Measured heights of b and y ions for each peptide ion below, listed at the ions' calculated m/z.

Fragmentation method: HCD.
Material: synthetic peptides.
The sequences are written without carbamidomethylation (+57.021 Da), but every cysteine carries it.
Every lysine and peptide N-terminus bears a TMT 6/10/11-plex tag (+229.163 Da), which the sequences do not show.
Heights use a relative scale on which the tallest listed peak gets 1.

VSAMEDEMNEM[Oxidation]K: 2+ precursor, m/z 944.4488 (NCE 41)
329.239 / 0.59 b1
376.276 / 0.39 y1
416.271 / 0.55 b2
487.308 / 0.71 b3
523.311 / 0.06 y2
618.348 / 0.40 b4
747.391 / 0.41 b5
862.418 / 1.00 b6
991.460 / 0.70 b7
1122.501 / 0.22 b8
1236.544 / 0.26 b9
1365.586 / 0.15 b10

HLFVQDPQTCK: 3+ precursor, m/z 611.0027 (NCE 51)
184.118 / 0.02 b1²⁺
240.660 / 0.02 b2²⁺
268.657 / 0.01 y2²⁺
314.194 / 0.01 b3²⁺
367.229 / 1.00 b1
376.276 / 0.22 y1
480.313 / 0.59 b2
536.306 / 0.17 y2
627.382 / 0.24 b3
637.354 / 0.14 y3
726.450 / 0.03 b4
765.413 / 0.02 y4
862.465 / 0.02 y5

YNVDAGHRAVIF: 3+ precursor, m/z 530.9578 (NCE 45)
166.086 / 0.37 y1
279.170 / 0.03 y2
393.234 / 0.49 b1
493.264 / 0.08 y9²⁺
493.748 / 0.03 b7²⁺
507.276 / 1.00 b2
571.799 / 0.26 b8²⁺
605.377 / 0.03 y5
606.345 / 0.16 b3
607.317 / 0.13 b9²⁺
656.852 / 0.03 b10²⁺
721.372 / 0.39 b4
742.436 / 0.02 y6
792.409 / 0.04 b5
799.457 / 0.03 y7
849.430 / 0.08 b6
870.494 / 0.03 y8
985.521 / 0.04 y9
986.489 / 0.06 b7

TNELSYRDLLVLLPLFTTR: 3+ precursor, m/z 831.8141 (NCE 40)
175.119 / 0.61 y1
276.167 / 0.15 y2
331.218 / 0.12 b1
367.713 / 0.05 y6²⁺
377.214 / 0.09 y3
445.261 / 0.14 b2
524.283 / 0.19 y4
547.296 / 0.13 b7²⁺
574.303 / 0.48 b3
604.809 / 0.53 b8²⁺
637.367 / 0.09 y5
661.351 / 0.19 b9²⁺
687.387 / 0.41 b4
717.893 / 0.67 b10²⁺
734.420 / 0.88 y6
767.427 / 0.93 b11²⁺
774.419 / 0.42 b5
823.969 / 1.00 b12²⁺
847.504 / 0.39 y7
860.511 / 0.03 y14²⁺
880.511 / 0.47 b13²⁺
904.027 / 0.03 y15²⁺
929.038 / 0.07 b14²⁺
937.483 / 0.14 b6
960.588 / 0.63 y8
985.580 / 0.08 b15²⁺
1059.656 / 0.39 y9
1082.112 / 0.06 y18²⁺
1160.162 / 0.17 b18²⁺
1172.740 / 0.22 y10
1208.611 / 0.04 b8
1285.824 / 0.23 y11
1400.851 / 0.15 y12
1533.847 / 0.04 b11
1760.016 / 0.03 b13

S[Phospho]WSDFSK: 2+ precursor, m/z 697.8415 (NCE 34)
376.276 / 0.44 y1
397.169 / 0.39 b1
463.308 / 0.40 y2
610.376 / 1.00 y3
725.403 / 0.28 y4
785.307 / 0.16 b4
812.435 / 0.37 y5
998.514 / 0.35 y6

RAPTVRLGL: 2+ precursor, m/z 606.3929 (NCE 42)
132.102 / 0.46 y1
189.123 / 0.35 y2
328.208 / 0.33 b4²⁺
386.271 / 0.91 b1
455.793 / 0.82 b6²⁺
457.308 / 0.18 b2
458.309 / 0.14 y4
512.335 / 0.14 b7²⁺
540.846 / 0.26 b8²⁺
557.377 / 0.12 y5
655.409 / 0.16 b4
754.477 / 0.25 b5
755.477 / 0.95 y7
826.515 / 1.00 y8

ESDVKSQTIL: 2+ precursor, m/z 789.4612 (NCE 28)
359.213 / 0.10 b1
446.245 / 0.02 b2
509.303 / 0.10 b5²⁺
552.819 / 0.05 b6²⁺
561.272 / 0.25 b3
616.848 / 0.23 b7²⁺
660.340 / 0.04 b4
667.372 / 0.58 b8²⁺
723.914 / 1.00 b9²⁺
918.582 / 0.04 y6
1017.651 / 0.14 y7
1132.677 / 0.02 y8
1219.710 / 0.05 y9

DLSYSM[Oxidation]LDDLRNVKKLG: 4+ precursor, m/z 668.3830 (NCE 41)
345.197 / 0.21 b1
424.955 / 0.02 y7³⁺
452.323 / 0.04 y4²⁺
458.281 / 0.13 b2
462.650 / 1.00 y8³⁺
500.992 / 0.26 y9³⁺
501.857 / 0.04 y5²⁺
539.335 / 0.02 y10³⁺
545.313 / 0.25 b3
546.381 / 0.03 y3
558.879 / 0.11 y6²⁺
577.029 / 0.04 y11³⁺
693.471 / 0.09 y8²⁺
708.377 / 0.11 b4
750.985 / 0.06 y9²⁺
795.409 / 0.10 b5
808.498 / 0.04 y10²⁺
865.040 / 0.04 y11²⁺

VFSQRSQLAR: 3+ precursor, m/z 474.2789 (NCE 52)
175.119 / 1.00 y1
246.156 / 0.18 y2
329.239 / 0.89 b1
359.240 / 0.09 y3
424.253 / 0.11 b5²⁺
467.769 / 0.02 b6²⁺
476.307 / 0.36 b2
487.299 / 0.08 y4
563.339 / 0.14 b3
574.331 / 0.20 y5
691.398 / 0.06 b4